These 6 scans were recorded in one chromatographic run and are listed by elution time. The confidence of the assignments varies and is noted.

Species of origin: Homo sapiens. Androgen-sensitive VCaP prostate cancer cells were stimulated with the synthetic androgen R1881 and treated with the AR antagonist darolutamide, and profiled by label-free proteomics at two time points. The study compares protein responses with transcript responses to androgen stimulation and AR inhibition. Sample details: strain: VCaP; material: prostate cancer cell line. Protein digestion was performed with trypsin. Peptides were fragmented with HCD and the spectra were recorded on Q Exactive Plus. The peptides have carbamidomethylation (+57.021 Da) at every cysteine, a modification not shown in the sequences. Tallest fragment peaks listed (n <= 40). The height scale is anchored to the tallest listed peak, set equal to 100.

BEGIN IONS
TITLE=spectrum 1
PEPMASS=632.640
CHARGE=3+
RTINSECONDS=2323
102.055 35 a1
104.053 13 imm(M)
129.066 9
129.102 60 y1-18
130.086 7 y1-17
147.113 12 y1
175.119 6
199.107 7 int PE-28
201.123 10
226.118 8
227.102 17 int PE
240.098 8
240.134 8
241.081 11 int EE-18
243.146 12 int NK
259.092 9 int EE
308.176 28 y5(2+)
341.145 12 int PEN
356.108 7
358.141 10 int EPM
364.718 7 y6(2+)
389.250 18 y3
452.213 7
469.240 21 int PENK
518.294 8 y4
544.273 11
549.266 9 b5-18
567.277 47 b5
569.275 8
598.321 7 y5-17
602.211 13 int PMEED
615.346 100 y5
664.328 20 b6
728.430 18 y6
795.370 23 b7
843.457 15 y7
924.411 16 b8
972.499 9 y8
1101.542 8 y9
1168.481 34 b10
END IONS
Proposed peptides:
1. ET(-h2o)KPEPMEEDLPENKK (doubtful)
2. ETKPE(-h2o)PMEEDLPENKK (doubtful)
3. E(-h2o)TKPEPMEEDLPENKK (doubtful)
Taxon: Homo sapiens

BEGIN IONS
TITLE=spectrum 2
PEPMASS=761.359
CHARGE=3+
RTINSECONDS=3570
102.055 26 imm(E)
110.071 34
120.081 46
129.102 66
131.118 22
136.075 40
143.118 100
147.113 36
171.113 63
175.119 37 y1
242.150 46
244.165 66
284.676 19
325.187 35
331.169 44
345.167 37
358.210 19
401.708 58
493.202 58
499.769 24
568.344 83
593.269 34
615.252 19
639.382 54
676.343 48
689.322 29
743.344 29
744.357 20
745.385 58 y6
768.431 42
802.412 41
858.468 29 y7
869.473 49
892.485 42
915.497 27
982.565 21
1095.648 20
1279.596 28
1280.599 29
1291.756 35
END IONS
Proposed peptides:
1. AKEEASAMEEEM(ox)ALAEEQLR as its M+1 isotope (doubtful)
2. AKEEASAM(ox)EEEMALAEEQLR as its M+1 isotope (doubtful)

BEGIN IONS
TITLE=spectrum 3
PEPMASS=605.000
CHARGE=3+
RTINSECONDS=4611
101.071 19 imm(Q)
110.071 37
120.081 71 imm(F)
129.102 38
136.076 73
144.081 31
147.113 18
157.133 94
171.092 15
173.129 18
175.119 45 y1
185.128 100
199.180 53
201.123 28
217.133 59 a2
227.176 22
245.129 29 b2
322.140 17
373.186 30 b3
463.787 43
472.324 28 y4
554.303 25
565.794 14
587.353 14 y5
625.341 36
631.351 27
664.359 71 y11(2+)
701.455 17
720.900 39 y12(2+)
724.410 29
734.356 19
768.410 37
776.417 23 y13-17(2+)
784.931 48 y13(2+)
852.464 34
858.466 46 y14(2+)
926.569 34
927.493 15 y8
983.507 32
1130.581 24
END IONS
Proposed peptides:
1. PFQLPFRPQDDLLAR (confident)
Elemental formula: C84H129N23O22; Calculated mass: 1811.9683 Da; Taxon: Homo sapiens; Stretches of unproven order: P5-R7, P8-D10, L12-A14

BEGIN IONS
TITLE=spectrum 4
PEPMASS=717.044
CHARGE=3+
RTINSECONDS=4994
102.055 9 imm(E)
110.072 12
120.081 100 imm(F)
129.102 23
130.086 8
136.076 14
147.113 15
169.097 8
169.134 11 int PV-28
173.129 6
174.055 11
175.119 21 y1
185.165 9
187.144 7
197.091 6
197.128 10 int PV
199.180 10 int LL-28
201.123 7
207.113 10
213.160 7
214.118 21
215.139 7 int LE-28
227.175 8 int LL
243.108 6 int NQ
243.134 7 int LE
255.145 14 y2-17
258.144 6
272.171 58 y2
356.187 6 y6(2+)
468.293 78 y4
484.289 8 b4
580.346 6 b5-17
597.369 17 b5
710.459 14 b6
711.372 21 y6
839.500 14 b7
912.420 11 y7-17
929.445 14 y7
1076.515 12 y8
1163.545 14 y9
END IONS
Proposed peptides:
1. KNQLLLEFSFW(diox)NEPVPR (fairly confident)
Elemental formula: C100H149N25O28; Calculated mass: 2148.1004 Da; Taxon: Homo sapiens; Stretches of unproven order: K1-L4, N12-E13, P14-V15

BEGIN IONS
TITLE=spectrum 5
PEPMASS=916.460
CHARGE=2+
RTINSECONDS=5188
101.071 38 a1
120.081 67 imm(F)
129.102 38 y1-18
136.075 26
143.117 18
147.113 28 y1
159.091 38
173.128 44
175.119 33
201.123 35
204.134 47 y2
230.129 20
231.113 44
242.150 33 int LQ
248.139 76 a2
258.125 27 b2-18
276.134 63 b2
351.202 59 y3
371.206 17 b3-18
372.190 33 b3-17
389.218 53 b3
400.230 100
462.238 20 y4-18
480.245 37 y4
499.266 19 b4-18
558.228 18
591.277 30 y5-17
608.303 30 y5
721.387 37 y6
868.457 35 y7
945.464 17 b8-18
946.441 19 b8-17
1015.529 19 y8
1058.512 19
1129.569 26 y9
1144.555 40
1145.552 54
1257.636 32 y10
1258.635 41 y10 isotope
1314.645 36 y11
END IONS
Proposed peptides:
1. QFLQGQNFFLQEFGK as its M+1 isotope (fairly confident)
Elemental formula: C87H123N21O23; Calculated mass: 1829.9101 Da; Stretches of unproven order: Q1-F2

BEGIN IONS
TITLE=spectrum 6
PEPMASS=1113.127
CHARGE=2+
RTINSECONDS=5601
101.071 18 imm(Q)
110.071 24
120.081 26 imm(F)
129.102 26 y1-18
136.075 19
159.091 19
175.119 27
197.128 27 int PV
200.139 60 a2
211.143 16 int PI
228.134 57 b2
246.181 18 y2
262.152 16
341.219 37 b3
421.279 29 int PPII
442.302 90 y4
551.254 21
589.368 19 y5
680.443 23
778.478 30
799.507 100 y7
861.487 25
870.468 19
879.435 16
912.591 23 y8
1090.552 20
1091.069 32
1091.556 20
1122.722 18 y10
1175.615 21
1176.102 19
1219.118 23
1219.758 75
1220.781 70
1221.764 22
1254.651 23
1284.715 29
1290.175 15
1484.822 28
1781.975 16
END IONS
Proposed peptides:
1. NILSSQSM(ox)QPPIIPLFPVVK as its M+1 isotope (fairly confident)
Elemental formula: C103H170N24O28S; Calculated mass: 2223.2337 Da; Taxon: Homo sapiens; Stretches of unproven order: N1-I2, S4-P10, P11-I12, P14-L15, P17-V18, V19-K20